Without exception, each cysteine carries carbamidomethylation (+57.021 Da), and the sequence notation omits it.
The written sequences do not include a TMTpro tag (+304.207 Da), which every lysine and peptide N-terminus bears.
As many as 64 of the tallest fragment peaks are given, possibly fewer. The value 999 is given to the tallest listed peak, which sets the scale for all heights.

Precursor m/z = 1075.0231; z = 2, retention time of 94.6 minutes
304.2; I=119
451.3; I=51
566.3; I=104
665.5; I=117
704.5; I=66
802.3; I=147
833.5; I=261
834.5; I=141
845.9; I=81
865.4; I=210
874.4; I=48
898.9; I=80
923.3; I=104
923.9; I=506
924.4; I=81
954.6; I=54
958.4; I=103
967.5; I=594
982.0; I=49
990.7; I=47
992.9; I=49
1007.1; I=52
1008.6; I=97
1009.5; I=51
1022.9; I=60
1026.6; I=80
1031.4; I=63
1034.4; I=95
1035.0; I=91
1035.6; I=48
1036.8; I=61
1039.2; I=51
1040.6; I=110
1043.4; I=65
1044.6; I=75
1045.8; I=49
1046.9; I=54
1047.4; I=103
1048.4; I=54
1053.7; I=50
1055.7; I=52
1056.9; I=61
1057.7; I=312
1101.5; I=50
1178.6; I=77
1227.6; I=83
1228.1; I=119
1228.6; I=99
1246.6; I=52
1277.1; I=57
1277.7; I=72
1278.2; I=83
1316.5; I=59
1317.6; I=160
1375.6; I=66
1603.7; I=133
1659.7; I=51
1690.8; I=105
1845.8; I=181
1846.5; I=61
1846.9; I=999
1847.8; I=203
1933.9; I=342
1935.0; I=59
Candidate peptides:
  WNVEPWEEDLSGVSPT 0.35
Neutral mass: 2148.032 Da
Assignments:
833.5  b(4)
1845.8  b(13)
834.5  b(4) M+1
304.2  y(3)
1228.6  b(7)-17
1227.6  b(7)-18
704.5  b(3)
1316.5  y(12)

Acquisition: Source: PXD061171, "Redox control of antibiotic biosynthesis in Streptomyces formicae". Sampled organism(s): Streptomyces formicae. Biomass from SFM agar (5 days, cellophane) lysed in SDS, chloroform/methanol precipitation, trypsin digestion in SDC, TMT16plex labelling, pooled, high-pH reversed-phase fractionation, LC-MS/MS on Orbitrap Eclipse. Sample conditions: material: whole-cell biomass; medium: SFM agar; time: 5 days growth. Proteolysis was carried out with trypsin. Peptides were fragmented with CID and the spectra were recorded on Orbitrap Eclipse. Fragment masses are of low resolution, good to about 0.5 m/z.